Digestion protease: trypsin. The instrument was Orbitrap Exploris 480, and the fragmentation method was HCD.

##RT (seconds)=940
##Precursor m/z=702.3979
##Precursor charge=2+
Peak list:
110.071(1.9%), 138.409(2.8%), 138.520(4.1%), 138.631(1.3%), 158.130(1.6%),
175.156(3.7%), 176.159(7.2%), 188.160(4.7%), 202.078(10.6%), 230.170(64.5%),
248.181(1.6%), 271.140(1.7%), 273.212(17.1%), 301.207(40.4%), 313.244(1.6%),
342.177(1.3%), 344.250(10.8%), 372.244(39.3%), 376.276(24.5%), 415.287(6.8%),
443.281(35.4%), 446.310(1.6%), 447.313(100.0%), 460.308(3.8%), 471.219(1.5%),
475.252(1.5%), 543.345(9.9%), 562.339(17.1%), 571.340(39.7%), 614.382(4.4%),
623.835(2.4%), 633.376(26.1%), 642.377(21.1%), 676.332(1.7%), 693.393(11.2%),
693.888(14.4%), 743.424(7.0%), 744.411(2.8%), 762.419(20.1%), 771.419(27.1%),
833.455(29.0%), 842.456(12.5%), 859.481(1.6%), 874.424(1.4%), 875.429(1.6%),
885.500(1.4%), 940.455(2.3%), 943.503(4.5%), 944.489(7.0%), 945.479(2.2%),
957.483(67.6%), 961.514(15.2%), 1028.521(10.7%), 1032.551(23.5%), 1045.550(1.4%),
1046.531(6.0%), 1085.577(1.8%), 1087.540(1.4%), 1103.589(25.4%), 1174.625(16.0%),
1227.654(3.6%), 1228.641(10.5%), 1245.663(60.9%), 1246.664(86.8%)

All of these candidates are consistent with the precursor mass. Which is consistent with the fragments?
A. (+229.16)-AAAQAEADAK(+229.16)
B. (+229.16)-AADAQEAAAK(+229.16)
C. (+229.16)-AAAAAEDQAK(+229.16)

Final answer: A, (+229.16)-AAAQAEADAK(+229.16). A count of matched b and y ions gives 18 for A, 8 for B and 10 for C.

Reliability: confident
Interpreted peaks: 230.17 whole tag | 271.14 int AAQ | 273.21 a1 | 301.21 b1 | 342.18 int AAQA | 344.25 a2 | 372.24 b2 | 376.28 y1 | 415.29 a3 | 443.28 b3 | 447.31 y2 | 543.35 a4 | 562.34 y3 | 571.34 b4 | 614.38 a5 | 633.38 y4 | 642.38 b5 | 693.39 p-18^2 | 693.89 p-17^2 | 743.42 a6 | 744.41 y5-18 | 762.42 y5 | 771.42 b6 | 833.46 y6 | 842.46 b7 | 940.46 b8-17 | 943.50 y7-18 | 944.49 y7-17 | 957.48 b8 | 961.51 y7 | 1028.52 b9 | 1032.55 y8 | 1085.58 y9-18 | 1103.59 y9